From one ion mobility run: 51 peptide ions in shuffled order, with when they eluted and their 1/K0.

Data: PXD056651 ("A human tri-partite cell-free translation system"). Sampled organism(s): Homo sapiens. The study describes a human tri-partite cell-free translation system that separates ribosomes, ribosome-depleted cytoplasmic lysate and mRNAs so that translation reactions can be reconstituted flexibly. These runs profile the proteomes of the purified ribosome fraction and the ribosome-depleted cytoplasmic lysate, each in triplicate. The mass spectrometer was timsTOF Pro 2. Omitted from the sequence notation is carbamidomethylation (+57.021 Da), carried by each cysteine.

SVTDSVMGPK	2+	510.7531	32.0	0.810
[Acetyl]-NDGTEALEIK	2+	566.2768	34.2	0.888
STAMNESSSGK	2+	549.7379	8.9	0.861
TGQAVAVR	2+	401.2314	13.7	0.751
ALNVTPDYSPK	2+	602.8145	45.9	0.939
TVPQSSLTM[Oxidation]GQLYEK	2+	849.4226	50.4	1.068
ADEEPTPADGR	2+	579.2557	14.1	0.857
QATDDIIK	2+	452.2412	60.6	0.791
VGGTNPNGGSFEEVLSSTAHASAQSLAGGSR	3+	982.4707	79.3	1.054
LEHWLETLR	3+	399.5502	59.0	0.749
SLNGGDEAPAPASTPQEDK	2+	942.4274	30.6	1.051
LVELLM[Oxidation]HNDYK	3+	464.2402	50.2	0.774
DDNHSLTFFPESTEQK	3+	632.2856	65.0	0.835
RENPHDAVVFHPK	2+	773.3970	18.8	1.023
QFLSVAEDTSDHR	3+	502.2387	43.4	0.815
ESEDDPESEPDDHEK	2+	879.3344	11.5	1.042
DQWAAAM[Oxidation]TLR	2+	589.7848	49.9	0.884
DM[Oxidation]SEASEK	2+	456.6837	4.5	0.772
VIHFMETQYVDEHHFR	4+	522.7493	53.9	0.796
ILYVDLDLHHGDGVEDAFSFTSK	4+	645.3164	91.7	0.899
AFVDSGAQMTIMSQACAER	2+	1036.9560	71.6	1.154
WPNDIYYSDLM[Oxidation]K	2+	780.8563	71.4	1.024
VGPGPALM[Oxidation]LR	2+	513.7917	54.0	0.848
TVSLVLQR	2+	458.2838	50.2	0.784
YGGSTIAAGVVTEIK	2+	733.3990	68.0	1.003
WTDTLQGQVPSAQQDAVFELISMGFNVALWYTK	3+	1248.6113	106.7	1.169
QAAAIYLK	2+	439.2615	38.5	0.822
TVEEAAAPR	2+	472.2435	15.4	0.793
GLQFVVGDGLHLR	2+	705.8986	78.5	1.044
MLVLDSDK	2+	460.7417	44.6	0.811
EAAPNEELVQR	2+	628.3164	32.2	0.902
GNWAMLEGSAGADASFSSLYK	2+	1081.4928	90.7	1.211
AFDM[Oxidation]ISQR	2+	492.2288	28.5	0.818
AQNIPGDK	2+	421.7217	12.6	0.749
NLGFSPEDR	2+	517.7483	41.4	0.839
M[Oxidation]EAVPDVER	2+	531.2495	29.9	0.833
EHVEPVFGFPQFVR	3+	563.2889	87.1	0.839
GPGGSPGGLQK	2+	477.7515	14.6	0.777
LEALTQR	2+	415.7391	24.4	0.763
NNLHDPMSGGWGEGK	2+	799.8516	41.9	1.005
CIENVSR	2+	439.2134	15.4	0.774
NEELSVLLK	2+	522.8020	67.4	0.849
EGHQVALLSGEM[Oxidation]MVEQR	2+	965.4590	56.6	1.133
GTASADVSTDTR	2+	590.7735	14.5	0.875
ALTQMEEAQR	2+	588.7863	26.2	0.864
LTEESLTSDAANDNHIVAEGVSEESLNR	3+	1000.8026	66.1	1.046
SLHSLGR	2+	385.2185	12.1	0.755
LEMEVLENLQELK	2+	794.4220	95.1	1.071
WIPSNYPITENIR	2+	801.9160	75.0	1.029
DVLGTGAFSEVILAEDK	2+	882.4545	100.4	1.174
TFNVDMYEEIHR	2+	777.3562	63.1	1.052